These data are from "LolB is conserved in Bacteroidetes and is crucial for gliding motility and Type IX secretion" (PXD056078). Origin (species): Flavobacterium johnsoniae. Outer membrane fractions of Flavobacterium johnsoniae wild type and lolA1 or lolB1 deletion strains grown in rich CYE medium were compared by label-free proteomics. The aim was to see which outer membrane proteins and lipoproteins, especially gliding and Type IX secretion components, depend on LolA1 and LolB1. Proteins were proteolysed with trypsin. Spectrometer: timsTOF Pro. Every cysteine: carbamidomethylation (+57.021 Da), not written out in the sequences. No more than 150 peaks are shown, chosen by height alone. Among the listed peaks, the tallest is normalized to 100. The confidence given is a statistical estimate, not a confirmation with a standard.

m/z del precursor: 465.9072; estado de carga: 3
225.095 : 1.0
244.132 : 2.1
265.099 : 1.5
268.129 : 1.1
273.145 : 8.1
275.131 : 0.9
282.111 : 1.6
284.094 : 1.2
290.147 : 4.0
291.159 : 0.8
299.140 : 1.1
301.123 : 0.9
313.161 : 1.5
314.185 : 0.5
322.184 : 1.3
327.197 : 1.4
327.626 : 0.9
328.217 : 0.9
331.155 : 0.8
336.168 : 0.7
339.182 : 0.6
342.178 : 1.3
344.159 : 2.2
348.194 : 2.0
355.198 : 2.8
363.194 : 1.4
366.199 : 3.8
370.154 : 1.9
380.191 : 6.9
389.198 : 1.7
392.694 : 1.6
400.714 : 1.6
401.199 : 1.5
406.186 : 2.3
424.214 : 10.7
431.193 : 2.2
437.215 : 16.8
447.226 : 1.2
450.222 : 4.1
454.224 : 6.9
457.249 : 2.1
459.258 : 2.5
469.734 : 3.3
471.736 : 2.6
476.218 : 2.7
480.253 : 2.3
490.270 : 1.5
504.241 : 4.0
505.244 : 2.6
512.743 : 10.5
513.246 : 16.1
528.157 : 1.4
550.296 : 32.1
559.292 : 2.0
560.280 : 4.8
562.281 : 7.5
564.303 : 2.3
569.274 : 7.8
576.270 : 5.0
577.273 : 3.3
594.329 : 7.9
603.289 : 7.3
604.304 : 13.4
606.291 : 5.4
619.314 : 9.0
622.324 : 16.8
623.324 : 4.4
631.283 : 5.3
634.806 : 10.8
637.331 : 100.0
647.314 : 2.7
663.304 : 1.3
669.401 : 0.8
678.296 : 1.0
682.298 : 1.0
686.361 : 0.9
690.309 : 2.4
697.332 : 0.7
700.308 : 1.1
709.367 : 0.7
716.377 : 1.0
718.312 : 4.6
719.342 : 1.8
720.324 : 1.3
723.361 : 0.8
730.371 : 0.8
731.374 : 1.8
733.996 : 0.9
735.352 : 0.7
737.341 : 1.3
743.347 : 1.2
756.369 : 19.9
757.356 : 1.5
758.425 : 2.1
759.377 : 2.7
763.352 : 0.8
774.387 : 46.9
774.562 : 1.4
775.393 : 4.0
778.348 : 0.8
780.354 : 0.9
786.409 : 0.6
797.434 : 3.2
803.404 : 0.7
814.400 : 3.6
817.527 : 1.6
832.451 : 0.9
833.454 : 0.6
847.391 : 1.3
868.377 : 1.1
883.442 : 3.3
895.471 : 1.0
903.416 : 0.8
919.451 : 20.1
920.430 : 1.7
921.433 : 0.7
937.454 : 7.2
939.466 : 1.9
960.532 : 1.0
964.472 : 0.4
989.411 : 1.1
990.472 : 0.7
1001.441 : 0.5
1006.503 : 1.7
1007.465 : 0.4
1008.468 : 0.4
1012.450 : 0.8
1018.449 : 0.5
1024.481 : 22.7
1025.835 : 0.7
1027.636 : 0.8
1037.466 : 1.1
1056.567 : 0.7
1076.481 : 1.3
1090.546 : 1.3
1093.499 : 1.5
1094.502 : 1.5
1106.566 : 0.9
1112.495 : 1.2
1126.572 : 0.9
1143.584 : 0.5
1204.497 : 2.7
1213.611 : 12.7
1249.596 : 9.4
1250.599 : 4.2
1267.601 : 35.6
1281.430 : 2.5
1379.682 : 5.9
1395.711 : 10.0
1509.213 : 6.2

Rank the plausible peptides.
* KGSVSYHSIFDR | 0.99

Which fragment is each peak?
{"290.147": "y2", "348.194": "internal-SIF", "355.198": "b4-NH3", "380.191": "b7(2+)", "437.215": "y3", "459.258": "b5", "471.736": "b9-NH3(2+)", "480.253": "b9(2+)", "504.241": "y8-NH3(2+)", "512.743": "y8(2+)", "550.296": "y4", "562.281": "y9(2+)", "594.329": "a6", "604.304": "b6-H2O", "619.314": "y5-H2O", "622.324": "b6", "623.324": "b6+i", "637.331": "y5", "756.369": "y6-H2O", "757.356": "y6-NH3", "759.377": "b7", "774.387": "y6", "775.393": "y6+i", "919.451": "y7-H2O", "920.430": "y7-NH3", "921.433": "y7-NH3+i", "937.454": "y7", "1007.465": "y8-NH3", "1008.468": "y8-NH3+i", "1024.481": "y8", "1106.566": "b10", "1249.596": "y11-H2O", "1250.599": "y11-H2O+i", "1267.601": "y11", "1395.711": "precursor"}

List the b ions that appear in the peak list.
b5, b6, b7, b9 and b10.